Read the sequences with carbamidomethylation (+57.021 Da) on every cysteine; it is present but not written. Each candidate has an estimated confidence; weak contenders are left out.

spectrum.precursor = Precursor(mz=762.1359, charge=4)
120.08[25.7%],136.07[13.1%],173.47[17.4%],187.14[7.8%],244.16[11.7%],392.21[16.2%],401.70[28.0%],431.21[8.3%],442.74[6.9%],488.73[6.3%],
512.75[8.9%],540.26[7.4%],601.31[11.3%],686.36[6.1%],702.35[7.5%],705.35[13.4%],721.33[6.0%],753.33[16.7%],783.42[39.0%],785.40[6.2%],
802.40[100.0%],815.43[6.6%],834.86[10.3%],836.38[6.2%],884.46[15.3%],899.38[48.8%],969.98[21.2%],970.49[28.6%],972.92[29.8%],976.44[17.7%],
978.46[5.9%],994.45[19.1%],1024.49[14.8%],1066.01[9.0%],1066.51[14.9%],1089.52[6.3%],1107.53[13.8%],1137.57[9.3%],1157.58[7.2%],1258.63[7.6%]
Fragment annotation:
705.35,y6
802.40,y7 +P
401.70,y7^2+
1157.58,y11
1258.63,y12 +T
969.98,y17^2+
836.38,b8
994.45,b10 +GT
1107.53,b11 +I
1066.01,b20^2+
976.44,b10-18
488.73,b10-18^2+
1089.52,b11-18
431.21,PFW internal
120.08,immonium F
970.49,y17^2+ M+1
1066.51,b20^2+ M+1
Ranked matches:
- GPHLTQSDGTIPFWIHTGNAIPSSDQIR, 0.90
Modified residues: none | Molecular formula: C135H205N39O42 | Theoretical neutral mass: 3044.5104 Da | Precursor error: +1.3 ppm | Explained intensity: 51% | Bonds covered: 8 of 27 | Protein match: Protein ERGIC-53 (H4Q32_019658, A0ABQ8LMD2) | Protein positions: 74-101 | Organism: Labeo rohita | Neutral mass: 3044.514 Da

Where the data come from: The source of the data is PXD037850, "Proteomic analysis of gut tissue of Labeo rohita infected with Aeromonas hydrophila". Organism: Labeo rohita. Proteolysis was carried out with trypsin. MS instrument: Orbitrap Fusion | fragmentation: HCD.